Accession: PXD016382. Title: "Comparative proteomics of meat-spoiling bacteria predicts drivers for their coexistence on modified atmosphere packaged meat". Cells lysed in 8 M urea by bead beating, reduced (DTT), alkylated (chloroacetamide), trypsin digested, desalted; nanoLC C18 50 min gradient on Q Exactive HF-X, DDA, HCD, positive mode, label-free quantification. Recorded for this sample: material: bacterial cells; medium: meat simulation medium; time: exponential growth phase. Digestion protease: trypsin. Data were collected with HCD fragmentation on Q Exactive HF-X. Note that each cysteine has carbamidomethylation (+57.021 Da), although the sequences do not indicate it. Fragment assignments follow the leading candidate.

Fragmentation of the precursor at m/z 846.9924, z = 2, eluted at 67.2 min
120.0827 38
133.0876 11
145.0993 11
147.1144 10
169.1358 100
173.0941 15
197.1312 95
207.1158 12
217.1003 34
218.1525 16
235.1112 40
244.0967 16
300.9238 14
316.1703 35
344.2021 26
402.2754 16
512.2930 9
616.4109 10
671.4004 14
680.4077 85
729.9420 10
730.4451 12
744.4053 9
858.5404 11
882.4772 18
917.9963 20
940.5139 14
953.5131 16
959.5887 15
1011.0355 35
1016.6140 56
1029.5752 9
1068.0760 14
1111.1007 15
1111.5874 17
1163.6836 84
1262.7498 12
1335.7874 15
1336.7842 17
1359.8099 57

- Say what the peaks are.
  {"147.1144": "y1 +K", "218.1525": "y2 +A", "402.2754": "y4 +AL", "616.4109": "y6 +TI", "858.5404": "y8 +EL", "959.5887": "y9 +T", "1016.6140": "y10 +G", "1163.6836": "y11 +F", "1262.7498": "y12 +V", "1359.8099": "y13 +P", "680.4077": "y13(2+)", "729.9420": "y14(2+) +V", "235.1112": "b2 +FS", "671.4004": "y13-18(2+)", "217.1003": "b2-18", "316.1703": "b3-18", "512.2930": "b5-18", "207.1158": "a2", "169.1358": "int VP-28", "197.1312": "int VP", "344.2021": "int PVF", "120.0827": "Imm-F", "730.4451": "y14(2+) iso1"}

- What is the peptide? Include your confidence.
  FSVPVFGTELTIALAK (99%)

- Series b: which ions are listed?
  b2.

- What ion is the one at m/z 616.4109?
  The peak at m/z 616.4109 belongs to y6, i.e. the last 6 residues (TIALAK), charge 1+.

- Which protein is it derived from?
  Ribonuclease J (rnj, A0A4R9CHE4, Carnobacterium divergens), residues 85 to 100.

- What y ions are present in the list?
  y1, y2, y4, y6, y8, y9, y10, y11, y12, y13 and y14.